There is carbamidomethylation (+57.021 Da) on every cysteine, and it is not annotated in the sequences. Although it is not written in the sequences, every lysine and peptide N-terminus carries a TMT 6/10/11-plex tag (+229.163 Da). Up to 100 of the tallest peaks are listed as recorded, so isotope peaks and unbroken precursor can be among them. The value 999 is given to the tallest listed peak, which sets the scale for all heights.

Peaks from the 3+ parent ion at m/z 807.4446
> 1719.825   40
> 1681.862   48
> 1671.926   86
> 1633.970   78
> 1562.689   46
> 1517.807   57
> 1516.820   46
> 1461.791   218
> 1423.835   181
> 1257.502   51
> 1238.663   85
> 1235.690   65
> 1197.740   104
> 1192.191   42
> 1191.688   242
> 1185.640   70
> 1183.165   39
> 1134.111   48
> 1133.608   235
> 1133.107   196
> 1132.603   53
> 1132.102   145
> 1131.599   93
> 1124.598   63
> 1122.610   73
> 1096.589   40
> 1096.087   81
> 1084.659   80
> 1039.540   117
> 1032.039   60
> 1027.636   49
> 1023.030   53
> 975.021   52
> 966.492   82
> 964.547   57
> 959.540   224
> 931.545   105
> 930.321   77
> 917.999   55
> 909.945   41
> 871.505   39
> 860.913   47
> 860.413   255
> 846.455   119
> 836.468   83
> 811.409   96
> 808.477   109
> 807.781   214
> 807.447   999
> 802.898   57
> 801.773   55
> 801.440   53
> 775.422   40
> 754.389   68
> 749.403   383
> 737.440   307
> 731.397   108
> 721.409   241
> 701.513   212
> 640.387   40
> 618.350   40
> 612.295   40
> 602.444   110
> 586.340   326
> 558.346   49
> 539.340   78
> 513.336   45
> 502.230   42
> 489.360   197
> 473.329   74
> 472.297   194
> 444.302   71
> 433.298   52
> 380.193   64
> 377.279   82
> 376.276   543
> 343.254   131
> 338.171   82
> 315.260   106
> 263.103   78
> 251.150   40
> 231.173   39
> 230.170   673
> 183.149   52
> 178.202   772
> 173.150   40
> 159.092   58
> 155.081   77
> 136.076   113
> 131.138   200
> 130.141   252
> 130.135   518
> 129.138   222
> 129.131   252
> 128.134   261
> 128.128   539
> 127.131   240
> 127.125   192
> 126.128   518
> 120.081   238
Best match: unidentified

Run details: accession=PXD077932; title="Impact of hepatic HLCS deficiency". The sample analysed here came from Mus musculus. Experimental condition: run type: fraction series; material: liver; genotype: Hlcs floxed; time: 24 h fasted; tmt mix: eGFP-injected control and iCre-injected Hlcs liver knockout; fraction: 6. Digestion enzyme: trypsin. Measured on Orbitrap Fusion Lumos (HCD).